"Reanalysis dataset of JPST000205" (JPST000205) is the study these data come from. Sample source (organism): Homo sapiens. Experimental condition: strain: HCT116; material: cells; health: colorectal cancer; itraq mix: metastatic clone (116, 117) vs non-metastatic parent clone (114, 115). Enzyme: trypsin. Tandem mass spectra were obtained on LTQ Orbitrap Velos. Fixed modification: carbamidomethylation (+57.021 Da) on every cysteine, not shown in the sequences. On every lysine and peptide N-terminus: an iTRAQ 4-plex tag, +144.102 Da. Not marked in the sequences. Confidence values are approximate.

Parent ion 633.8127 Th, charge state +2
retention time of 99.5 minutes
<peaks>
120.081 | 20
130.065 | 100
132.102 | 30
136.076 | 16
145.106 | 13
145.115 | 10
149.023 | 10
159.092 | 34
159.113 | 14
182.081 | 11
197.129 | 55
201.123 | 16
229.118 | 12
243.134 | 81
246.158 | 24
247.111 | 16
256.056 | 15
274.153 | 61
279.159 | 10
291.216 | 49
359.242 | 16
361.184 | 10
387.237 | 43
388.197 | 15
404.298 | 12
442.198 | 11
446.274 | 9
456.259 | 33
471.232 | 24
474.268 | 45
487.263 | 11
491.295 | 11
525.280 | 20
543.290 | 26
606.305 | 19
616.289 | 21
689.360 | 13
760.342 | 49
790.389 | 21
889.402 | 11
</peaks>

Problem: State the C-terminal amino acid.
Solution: Residue: leucine or isoleucine (L/I).

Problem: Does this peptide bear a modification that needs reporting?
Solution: None to report.

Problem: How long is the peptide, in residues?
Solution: Residues: 9.

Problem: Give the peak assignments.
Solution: {"y(1) +L": 132.102, "b(1) +E": 274.153, "b(2) +I": 387.237, "b(3) +S": 474.268, "y(2)-18": 243.134, "b(3)-18": 456.259, "b(4)-18": 616.289, "b(6)-18": 889.402, "a(1)": 246.158, "a(2)": 359.242, "a(3)": 446.274, "internal-IS": 201.123, "internal-VE": 229.118, "imm W": 159.092}

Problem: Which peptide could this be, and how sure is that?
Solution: EISCWSVEL (strong)

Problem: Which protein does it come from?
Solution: Inter-alpha-trypsin inhibitor heavy chain H4 (ITIH4, Q14624), residues 922 to 930 (not unique: other genes encoding it, 1).

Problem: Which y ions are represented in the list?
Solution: y1.

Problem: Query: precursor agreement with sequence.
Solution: That is an error of +2.0 ppm, since the calculated m/z is 633.8115.